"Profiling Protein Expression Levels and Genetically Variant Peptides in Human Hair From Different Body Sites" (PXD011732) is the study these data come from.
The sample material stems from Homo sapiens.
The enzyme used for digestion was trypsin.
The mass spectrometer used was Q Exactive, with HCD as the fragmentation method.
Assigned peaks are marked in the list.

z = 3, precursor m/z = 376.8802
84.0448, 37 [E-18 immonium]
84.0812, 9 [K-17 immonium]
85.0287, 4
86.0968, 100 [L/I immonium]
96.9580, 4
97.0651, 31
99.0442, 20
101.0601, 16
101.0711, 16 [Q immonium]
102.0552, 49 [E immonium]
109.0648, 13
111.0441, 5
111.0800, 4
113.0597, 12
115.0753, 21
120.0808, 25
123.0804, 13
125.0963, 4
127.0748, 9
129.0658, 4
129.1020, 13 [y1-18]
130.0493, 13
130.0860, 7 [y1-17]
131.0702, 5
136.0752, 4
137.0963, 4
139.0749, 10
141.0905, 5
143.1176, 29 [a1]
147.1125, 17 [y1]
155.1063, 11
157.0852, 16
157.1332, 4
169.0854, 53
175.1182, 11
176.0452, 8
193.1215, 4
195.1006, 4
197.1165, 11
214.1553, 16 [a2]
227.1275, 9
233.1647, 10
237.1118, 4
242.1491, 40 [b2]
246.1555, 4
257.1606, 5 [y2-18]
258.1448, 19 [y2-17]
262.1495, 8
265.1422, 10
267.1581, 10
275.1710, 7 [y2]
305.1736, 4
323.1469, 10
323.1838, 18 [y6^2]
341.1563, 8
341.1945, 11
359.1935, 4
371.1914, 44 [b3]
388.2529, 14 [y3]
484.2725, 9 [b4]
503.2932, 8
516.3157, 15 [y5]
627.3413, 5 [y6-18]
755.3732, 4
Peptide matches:
  (cam)-LAELEGALQK | 70%
  anything else | 30%
Observed mass: 1127.619 Da